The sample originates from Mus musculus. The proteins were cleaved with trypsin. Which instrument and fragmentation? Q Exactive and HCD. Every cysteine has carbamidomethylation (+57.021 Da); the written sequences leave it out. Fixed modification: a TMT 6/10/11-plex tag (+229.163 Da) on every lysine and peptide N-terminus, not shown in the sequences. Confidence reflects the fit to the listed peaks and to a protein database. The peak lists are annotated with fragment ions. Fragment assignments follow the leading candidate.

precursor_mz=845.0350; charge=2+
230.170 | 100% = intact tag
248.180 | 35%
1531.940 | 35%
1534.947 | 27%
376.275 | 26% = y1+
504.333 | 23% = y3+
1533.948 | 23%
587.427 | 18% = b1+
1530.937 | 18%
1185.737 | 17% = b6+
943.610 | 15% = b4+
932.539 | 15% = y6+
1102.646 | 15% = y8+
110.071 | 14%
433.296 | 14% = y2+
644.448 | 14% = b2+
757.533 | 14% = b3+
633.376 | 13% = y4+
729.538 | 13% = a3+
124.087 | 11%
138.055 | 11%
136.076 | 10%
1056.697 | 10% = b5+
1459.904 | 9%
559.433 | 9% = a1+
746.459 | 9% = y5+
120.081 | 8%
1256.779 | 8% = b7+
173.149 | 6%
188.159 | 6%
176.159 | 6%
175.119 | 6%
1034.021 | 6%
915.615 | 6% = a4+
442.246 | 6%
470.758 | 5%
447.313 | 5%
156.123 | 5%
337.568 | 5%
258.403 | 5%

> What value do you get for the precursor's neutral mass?
Result 1688.055 Da; calc: (m/z − 1.00728) × 2.

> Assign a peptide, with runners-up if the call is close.
KGIWLEAGK
Match confidence: very strong